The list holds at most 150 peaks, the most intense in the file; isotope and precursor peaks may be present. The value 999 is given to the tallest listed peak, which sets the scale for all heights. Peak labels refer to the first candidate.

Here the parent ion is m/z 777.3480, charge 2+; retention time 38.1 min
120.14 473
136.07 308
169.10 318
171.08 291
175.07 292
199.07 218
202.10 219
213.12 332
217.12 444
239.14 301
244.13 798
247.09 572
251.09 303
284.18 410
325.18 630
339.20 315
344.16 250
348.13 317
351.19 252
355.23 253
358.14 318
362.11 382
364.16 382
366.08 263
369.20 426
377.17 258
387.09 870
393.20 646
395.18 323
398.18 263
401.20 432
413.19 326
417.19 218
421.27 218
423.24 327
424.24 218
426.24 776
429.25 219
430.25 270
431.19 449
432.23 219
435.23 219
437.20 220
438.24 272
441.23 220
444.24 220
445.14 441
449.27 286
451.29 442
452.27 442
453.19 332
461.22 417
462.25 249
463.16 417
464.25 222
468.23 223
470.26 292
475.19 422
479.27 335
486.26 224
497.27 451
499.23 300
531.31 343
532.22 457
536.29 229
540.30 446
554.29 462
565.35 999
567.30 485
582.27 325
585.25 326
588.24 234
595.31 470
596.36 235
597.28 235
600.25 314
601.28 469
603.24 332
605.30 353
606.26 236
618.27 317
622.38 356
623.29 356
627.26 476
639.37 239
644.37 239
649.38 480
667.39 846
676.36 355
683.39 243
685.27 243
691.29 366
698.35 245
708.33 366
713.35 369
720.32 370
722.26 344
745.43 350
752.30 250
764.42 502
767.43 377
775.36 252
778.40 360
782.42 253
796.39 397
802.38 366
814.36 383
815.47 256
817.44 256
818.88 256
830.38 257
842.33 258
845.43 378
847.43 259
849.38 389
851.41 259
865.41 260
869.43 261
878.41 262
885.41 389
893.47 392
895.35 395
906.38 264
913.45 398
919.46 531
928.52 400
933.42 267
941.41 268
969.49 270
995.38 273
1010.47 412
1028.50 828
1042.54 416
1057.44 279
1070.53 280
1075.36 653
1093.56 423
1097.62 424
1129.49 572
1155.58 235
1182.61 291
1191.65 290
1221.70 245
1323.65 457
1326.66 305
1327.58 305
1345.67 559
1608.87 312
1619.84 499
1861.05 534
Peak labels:
ion	m/z
b5	426.24
b6-H2O	479.27
b6	497.27
b7-H2O	536.29
b7	554.29
b8-H2O	649.38
b8	667.39
b9-H2O	764.42
b9	782.42
b10	913.45
b11-H2O	1010.47
b11	1028.50
y10	1057.44
b12	1129.49
Peptide matches: {"AGSPLAGLDMDTFDSG": "90%"}
Modified residues: none
Elemental formula: C65H100N16O26S
Calculated monoisotopic mass: 1552.6715 Da
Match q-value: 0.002
Species: Homo sapiens
Neutral mass: 1552.681 Da
Order not fixed by the main ion series: A1-L5, F13-G16

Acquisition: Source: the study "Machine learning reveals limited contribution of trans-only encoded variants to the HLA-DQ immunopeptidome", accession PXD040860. Sample source (organism): Homo sapiens. The analysis was done without digesting the sample with a protease. What were the spectra measured on? TripleTOF 5600.